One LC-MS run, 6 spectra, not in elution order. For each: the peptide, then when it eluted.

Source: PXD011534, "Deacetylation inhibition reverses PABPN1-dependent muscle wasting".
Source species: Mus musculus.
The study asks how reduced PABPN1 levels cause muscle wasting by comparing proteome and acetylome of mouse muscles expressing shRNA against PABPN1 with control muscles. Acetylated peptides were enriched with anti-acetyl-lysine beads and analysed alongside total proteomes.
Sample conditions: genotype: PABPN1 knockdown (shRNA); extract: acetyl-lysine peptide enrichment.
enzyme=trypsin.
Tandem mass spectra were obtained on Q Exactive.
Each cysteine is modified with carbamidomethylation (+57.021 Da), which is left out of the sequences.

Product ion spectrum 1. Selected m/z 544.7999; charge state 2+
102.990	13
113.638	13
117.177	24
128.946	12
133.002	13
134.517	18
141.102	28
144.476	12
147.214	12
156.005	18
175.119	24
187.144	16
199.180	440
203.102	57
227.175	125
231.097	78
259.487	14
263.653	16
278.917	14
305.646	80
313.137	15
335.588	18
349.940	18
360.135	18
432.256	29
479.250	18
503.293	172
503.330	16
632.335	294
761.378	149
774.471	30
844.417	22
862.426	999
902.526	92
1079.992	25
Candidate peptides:
1. LITEEASK[Acetyl]R, 0.99
Annotation: 175.119 y1; 199.180 a2; 203.102 internal TE-CO; 227.175 b2; 231.097 internal TE; 432.256 y3; 479.250 y8-H2O++; 503.293 y4; 632.335 y5; 761.378 y6; 844.417 y7-H2O; 862.426 y7
Recorded at 31.7 min

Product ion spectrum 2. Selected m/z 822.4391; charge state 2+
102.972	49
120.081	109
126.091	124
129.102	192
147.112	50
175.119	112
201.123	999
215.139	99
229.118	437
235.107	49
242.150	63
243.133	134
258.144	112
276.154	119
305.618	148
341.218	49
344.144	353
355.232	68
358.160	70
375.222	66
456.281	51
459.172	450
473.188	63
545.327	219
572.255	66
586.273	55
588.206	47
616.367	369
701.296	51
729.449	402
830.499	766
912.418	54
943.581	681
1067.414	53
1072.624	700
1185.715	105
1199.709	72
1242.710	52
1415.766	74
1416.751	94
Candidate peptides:
1. DIDDLELTLAK[Acetyl]VEK, 0.99
Annotation: 126.091 imm(K(ac)-NH3); 129.102 y1-H2O; 147.112 y1; 201.123 a2; 215.139 internal LT; 229.118 b2; 242.150 internal AK[Acetyl]; 243.133 internal LE; 258.144 y2-H2O; 276.154 y2; 341.218 internal AK[Acetyl]V; 344.144 b3; 355.232 internal LAK[Acetyl]; 358.160 internal DLE; 375.222 y3; 456.281 internal TLAK[Acetyl]; 459.172 b4; 473.188 internal DDLE; 545.327 y4; 572.255 b5; 616.367 y5; 701.296 b6; 729.449 y6; 830.499 y7; 943.581 y8; 1072.624 y9; 1185.715 y10; 1415.766 y12
Recorded at 69.0 min

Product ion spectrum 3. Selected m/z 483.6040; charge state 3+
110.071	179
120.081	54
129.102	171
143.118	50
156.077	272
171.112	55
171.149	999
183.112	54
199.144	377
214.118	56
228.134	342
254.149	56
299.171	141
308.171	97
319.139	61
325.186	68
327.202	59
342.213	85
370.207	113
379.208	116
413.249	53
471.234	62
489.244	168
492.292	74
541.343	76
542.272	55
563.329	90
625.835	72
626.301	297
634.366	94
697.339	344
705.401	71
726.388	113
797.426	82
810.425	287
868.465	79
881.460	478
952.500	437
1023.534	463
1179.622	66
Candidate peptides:
1. VVAGVAAALAHK[Acetyl]YH, 0.99
Annotation: 110.071 imm(H); 143.118 imm(K(ac)); 156.077 y1; 171.112 internal VA; 171.149 a2; 199.144 b2; 214.118 internal AAA; 228.134 internal VAG; 299.171 internal AGVA; 308.171 internal HK[Acetyl]; 319.139 y2; 327.202 b4; 379.208 internal AHK[Acetyl]; 471.234 y3-H2O; 489.244 y3; 492.292 internal LAHK[Acetyl]; 542.272 internal AHK[Acetyl]Y; 625.835 y12++; 626.301 y4; 697.339 y5; 810.425 y6; 881.460 y7; 952.500 y8; 1023.534 y9; 1179.622 y11
Recorded at 55.8 min

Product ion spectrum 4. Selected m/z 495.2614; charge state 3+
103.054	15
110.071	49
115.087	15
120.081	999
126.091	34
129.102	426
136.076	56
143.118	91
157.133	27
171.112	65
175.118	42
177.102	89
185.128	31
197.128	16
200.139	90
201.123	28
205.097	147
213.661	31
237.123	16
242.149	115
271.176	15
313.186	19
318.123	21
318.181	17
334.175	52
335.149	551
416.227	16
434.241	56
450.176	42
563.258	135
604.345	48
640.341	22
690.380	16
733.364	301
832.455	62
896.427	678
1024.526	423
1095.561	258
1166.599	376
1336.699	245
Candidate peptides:
1. FGIAAKYK[Acetyl]LDCR, 0.99
Annotation: 120.081 imm(F); 126.091 imm(K(ac)-NH3); 136.076 imm(Y); 143.118 imm(K(ac)); 157.133 internal IA-CO; 171.112 internal GI; 175.118 y1; 177.102 a2; 185.128 internal IA; 200.139 internal AK; 205.097 b2; 242.149 internal GIA; 271.176 internal AAK; 313.186 internal GIAA; 318.123 y2-NH3; 318.181 b3; 334.175 internal YK[Acetyl]; 335.149 y2; 434.241 internal AAKY; 450.176 y3; 563.258 y4; 640.341 y10++; 733.364 y5; 896.427 y6; 1024.526 y7; 1095.561 y8; 1166.599 y9; 1336.699 y11
Recorded at 55.8 min

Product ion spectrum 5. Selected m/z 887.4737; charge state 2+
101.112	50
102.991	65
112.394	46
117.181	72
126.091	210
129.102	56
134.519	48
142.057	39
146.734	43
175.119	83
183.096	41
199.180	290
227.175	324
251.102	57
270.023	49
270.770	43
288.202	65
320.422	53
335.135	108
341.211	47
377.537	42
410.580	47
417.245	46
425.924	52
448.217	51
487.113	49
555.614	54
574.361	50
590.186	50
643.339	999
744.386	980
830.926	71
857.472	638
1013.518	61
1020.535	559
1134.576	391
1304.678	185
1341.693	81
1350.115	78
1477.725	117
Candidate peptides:
1. ILAGDK[Acetyl]NYITPEELR, 0.99
Annotation: 126.091 imm(K(ac)-NH3); 175.119 y1; 199.180 a2; 227.175 b2; 288.202 y2; 417.245 y3; 448.217 internal K[Acetyl]NY; 643.339 y5; 744.386 y6; 830.926 y14++; 857.472 y7; 1020.535 y8; 1134.576 y9; 1304.678 y10
Recorded at 54.3 min

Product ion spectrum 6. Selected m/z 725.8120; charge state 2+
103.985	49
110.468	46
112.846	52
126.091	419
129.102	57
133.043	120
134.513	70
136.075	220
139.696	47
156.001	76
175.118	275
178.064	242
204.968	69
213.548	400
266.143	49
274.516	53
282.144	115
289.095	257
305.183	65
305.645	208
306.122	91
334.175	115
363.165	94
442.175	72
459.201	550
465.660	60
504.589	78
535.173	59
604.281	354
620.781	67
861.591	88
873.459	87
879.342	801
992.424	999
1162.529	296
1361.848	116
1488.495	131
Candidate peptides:
1. CQK[Acetyl]ICDQWDR, 0.99
Annotation: 126.091 imm(K(ac)-NH3); 133.043 a1; 175.118 y1; 289.095 b2; 442.175 b3-NH3; 459.201 b3; 604.281 y4; 879.342 y6; 992.424 y7; 1162.529 y8
Recorded at 41.6 min